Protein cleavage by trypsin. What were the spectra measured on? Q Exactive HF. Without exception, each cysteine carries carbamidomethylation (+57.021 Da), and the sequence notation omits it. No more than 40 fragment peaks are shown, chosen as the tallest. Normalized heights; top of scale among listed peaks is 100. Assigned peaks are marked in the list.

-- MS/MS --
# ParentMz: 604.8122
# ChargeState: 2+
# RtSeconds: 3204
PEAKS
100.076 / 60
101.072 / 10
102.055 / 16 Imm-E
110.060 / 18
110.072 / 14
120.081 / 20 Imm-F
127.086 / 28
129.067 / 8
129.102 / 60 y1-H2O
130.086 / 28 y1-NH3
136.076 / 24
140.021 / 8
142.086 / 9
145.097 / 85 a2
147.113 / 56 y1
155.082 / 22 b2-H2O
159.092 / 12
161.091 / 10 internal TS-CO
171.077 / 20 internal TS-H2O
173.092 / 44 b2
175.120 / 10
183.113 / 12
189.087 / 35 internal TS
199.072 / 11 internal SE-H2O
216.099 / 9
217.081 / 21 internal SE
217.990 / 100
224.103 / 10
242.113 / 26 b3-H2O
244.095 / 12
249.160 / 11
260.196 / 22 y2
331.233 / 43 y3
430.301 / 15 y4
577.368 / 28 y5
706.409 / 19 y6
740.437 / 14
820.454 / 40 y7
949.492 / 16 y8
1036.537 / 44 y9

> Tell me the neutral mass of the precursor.
1207.610 Da, the result of (m/z minus 1.00728) times 2.

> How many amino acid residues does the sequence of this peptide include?
The peptide has 11 residues.

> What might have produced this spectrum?
ATSENEFVALK
Match confidence: secure

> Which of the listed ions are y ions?
y1, y2, y3, y4, y5, y6, y7, y8 and y9.